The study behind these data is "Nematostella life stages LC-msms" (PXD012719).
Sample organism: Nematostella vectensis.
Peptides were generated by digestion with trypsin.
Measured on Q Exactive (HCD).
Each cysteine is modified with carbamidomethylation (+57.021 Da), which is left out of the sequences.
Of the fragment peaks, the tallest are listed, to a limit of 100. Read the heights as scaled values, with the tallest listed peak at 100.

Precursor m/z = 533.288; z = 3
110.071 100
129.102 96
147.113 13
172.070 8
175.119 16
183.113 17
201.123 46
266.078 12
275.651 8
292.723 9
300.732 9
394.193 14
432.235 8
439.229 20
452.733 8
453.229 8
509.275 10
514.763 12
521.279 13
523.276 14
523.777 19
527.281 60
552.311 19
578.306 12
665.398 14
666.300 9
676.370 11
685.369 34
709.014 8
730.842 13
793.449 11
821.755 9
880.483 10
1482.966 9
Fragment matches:
y1+ +R: 175.119
y3+ +YT: 439.229
y4+ +I: 552.311
y5+ +L: 665.398
y6+ +Q: 793.449
y7+ +S: 880.483
y8++ +H: 509.275
y11++ +SKH: 685.369
b9++: 523.777
y7-NH3++: 432.235
y11-H2O++: 676.370
b7-H2O++: 394.193
b9-H2O++: 514.763
a2+: 201.123
parent-H2O+++: 527.281
immonium H: 110.071
ID: EVSKHHSQLIYTR [99%]
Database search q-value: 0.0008 | From protein: 40S ribosomal protein S25 (NEMVEDRAFT_v1g190935, A7SKY1) | Organism: Nematostella vectensis | Residues the ladder does not order: E1-V2, S3-H5, Y11-T12